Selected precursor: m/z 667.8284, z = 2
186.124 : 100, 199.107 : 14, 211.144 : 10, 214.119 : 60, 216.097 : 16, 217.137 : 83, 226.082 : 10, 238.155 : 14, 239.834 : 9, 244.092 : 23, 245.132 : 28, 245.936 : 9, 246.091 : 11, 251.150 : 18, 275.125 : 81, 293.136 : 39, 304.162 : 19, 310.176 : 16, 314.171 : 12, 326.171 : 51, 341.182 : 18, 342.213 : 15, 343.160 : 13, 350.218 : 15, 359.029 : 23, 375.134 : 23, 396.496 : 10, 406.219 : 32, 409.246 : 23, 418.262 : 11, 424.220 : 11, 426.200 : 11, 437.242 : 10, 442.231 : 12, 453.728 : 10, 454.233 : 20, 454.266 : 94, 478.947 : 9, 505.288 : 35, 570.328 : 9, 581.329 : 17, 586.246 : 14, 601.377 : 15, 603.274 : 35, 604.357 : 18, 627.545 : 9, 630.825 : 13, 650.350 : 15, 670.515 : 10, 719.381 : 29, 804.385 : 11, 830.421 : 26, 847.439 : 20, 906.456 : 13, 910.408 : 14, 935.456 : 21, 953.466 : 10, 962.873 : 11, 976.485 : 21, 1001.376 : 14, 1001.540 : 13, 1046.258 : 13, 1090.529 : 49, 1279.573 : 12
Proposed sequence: LMNEQDVVIHH (firm)
PTMs: none
Molecular formula: C57H91N17O18S
Bonds covered: 8 of 10
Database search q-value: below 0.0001
Protein: DsrF protein (dsrF, Q8KE36)
Protein's organism: Chlorobaculum tepidum
Observed mass: 1333.642 Da
Matched peaks:
a2	217.137
b2	245.132
y2-H2O	275.125
y2	293.136
int(DVV)	314.171
int(QDV)	343.160
int(VIH)	350.218
int(MNE)	375.134
y3	406.219
int(QDVV)	442.231
y4	505.288
y5	604.357
y6	719.381
y7-NH3	830.421
y7	847.439
y8	976.485
y9	1090.529

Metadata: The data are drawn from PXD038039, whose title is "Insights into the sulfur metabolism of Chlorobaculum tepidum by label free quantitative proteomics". Origin (species): Chlorobaculum tepidum TLS. Conditions of this sample: material: whole cell lysate; time: 20 hours post incubation. Digested with trypsin. Fragmentation method: HCD.